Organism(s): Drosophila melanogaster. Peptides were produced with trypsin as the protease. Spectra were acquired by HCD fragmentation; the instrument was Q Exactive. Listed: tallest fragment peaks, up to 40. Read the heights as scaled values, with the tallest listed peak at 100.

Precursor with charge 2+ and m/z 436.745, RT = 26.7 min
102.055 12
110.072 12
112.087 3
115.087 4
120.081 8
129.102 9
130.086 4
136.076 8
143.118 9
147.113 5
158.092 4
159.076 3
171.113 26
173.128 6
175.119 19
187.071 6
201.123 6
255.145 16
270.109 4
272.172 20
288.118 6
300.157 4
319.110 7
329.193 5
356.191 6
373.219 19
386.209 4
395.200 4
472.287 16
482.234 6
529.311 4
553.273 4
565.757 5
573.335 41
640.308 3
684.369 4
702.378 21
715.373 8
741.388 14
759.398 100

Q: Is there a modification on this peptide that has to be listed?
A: No.

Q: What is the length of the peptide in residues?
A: 8 amino acid residues.

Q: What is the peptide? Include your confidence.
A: IGETVTPR
Posterior probability: 0.99

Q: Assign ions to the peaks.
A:
759.398: y7+
573.335: y5+
171.113: b2+
702.378: y6+
272.172: y2+
373.219: y3+
175.119: y1+
255.145: y2-NH3+
472.287: y4+
741.388: y7-H2O+
102.055: Imm-E
143.118: a2+
187.071: GE internal
201.123: TV internal
288.118: GET internal
173.128: TV-CO internal
356.191: y3-NH3+
270.109: GET-H2O internal
158.092: y1-NH3+
684.369: y6-H2O+
300.157: b3+
159.076: GE-CO internal
112.087: Imm-R-NH3

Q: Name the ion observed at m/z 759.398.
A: m/z 759.398 is due to y7+, that is, the last 7 residues (GETVTPR), charge 1+.

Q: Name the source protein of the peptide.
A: mRNA-capping enzyme (mRNA-cap, Q9VY44), residues 386 to 393.